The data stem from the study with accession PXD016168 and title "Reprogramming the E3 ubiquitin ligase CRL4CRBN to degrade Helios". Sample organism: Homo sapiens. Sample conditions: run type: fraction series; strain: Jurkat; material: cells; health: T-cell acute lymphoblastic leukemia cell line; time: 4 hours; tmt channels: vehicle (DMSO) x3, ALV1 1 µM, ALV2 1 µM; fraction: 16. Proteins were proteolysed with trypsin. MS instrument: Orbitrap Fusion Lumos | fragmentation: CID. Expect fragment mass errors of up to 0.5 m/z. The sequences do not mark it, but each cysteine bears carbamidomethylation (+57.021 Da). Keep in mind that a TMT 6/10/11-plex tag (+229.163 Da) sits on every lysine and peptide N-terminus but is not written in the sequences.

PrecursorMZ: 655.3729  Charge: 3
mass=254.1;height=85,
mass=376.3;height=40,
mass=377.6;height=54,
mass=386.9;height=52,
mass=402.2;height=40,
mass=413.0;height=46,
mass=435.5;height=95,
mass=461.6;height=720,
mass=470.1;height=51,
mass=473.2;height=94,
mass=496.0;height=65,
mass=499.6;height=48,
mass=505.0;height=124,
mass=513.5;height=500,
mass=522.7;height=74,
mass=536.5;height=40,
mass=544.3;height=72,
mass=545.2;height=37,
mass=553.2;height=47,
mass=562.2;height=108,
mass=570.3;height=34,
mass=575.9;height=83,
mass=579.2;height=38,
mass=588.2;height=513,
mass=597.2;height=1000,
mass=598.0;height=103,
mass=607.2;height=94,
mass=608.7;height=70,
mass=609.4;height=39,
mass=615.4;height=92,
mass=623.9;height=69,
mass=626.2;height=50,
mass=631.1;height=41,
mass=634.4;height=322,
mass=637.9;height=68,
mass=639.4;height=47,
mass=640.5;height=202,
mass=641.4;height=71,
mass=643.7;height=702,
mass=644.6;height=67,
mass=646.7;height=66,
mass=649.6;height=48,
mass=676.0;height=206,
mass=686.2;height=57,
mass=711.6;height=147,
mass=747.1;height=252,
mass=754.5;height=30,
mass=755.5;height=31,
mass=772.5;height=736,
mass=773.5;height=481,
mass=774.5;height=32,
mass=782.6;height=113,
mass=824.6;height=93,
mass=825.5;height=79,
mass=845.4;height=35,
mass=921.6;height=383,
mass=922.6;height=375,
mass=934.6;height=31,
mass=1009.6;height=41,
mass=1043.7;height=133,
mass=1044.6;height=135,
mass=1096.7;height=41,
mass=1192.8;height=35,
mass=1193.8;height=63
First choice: PASSSLPSSPPPQLLTR 40% or none of these 60%
Fragment matches: 413.0 y7++, 435.5 b7++, 461.6 y8++, 505.0 y9++, 513.5 b9-H2O++, 562.2 b10-H2O++, 597.2 y11++, 649.6 prec-H2O+++, 754.5 b6-H2O, 772.5 b6, 824.6 y7, 921.6 y8, 1043.7 b9, 1192.8 y11